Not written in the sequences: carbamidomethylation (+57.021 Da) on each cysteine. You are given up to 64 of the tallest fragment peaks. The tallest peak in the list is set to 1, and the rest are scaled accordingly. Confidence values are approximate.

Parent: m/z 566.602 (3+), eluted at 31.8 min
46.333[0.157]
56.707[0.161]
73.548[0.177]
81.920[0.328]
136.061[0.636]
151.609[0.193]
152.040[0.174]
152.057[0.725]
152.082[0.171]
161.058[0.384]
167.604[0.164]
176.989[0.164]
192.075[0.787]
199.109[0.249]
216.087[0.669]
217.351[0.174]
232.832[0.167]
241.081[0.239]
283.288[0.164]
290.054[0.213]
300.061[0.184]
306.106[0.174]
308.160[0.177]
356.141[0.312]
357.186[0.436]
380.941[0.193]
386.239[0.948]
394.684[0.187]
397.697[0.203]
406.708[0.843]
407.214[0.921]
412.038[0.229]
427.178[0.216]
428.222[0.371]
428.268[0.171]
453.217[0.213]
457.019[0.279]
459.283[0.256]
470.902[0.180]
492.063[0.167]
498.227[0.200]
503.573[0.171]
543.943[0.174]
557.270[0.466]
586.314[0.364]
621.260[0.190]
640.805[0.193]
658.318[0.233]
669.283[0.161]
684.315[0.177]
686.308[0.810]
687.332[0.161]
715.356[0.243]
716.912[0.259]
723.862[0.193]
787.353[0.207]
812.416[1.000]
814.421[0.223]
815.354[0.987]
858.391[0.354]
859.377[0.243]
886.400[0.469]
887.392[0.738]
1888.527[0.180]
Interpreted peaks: internal PEE 356.141; b3 357.186; y4 386.239; y8^2 406.708; internal EEAP 427.178; b4 428.222; b5 557.270; y6 586.314; b11^2 621.260; b6-NH3 669.283; b6 686.308; y7 715.356; a7 787.353; y8 812.416; b7 815.354; a8 858.391; b8 886.400
Matches:
#1 RAEAEEEAPEEAPAAK (secure)
PTMs: none; Molecular formula: C70H112N20O29; Monoisotopic mass: 1696.7904 Da; Matched intensity: 40%; Bond coverage: 10 of 15; Source protein: Srp40 C-terminal domain-containing protein (CHLRE_01g055400v5, A0A2K3E8B7); Species: Chlamydomonas reinhardtii; Neutral mass: 1696.784 Da; Order taken from the database: R1-E3, P13-K16

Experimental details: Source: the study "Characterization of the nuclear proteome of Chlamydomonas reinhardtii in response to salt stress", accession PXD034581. The sample originates from Chlamydomonas reinhardtii. The protein sample was treated with trypsin for digestion. Mass spectrometer used: maXis.